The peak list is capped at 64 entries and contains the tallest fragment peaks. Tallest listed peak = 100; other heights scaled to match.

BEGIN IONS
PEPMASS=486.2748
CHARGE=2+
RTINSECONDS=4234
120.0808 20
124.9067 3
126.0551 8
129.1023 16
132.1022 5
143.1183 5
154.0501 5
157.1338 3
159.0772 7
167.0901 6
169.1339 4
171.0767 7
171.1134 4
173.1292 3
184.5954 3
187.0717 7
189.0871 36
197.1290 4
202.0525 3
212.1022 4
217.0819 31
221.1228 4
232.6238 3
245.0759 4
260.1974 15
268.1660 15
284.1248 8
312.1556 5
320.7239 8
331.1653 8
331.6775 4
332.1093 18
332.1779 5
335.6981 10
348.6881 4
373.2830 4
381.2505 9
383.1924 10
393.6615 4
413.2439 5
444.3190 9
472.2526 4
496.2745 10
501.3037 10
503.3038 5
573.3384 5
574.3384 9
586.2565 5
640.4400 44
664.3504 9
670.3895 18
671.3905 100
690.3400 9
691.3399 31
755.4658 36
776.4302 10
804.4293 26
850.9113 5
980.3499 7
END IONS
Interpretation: SEDPVAIKI
Estimated probability: 0.99
Modified residues: none | Formula: C43H74N10O15 | Theoretical neutral mass: 970.5335 Da | Precursor mass error: +1.6 ppm | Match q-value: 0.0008 | Protein: Ubiquitin carboxyl-terminal hydrolase 10 (USP10, Q14694) | Observed mass: 970.535 Da | Order taken from the database: S1-E2, P4-V5
Peak labels:
640.4400 y6+
755.4658 y7+
189.0871 a2+
217.0819 b2+
332.1093 b3+
260.1974 y2+
268.1660 int(PVA)
383.1924 int(DPVA)
444.3190 y4+
381.2505 int(PVAI)
320.7239 y6++
132.1022 y1+
312.1556 int(DPV)
373.2830 y3+

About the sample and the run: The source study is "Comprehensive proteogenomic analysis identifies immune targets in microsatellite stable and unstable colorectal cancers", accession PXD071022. The sample comes from Homo sapiens. Conditions of this sample: material: primary tumor tissue (colon); clinical group: colorectal adenocarcinoma; extract: HLA class I peptides (W6/32 immunoprecipitation). The spectra come from peptides that were not subjected to protease digestion. Tandem mass spectra were obtained on Orbitrap Ascend.